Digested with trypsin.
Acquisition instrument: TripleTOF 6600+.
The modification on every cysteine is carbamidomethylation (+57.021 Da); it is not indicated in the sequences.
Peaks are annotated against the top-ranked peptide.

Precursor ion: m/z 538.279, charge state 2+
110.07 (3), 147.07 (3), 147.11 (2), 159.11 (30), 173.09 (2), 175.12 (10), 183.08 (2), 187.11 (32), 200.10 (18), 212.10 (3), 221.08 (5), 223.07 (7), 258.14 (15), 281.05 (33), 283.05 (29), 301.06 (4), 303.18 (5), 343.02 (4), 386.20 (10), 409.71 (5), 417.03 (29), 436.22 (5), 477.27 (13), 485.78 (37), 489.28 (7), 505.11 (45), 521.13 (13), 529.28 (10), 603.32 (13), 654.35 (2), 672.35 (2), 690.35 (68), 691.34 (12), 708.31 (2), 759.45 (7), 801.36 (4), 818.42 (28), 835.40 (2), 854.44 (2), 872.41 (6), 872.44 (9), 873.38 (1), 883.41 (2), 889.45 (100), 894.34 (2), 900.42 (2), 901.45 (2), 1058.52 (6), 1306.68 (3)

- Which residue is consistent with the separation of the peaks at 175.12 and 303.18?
  Subtraction gives 128.06, which matches the residue mass of glutamine (Q) (128.06).

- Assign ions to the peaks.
  - 175.12: y1
- 303.18: y2
- 489.28: y4
- 603.32: y5
- 690.35: y6
- 818.42: y7
- 409.71: y7²⁺
- 889.45: y8
- 187.11: b2
- 258.14: b3
- 386.20: b4
- 901.45: b9
- 672.35: y6-H2O
- 872.41: y8-NH3
- 436.22: y8-H2O²⁺
- 159.11: a2
- 529.28: p-H2O²⁺
- 200.10: int. AQ

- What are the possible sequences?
  SVAQSNSVQR - high, 99%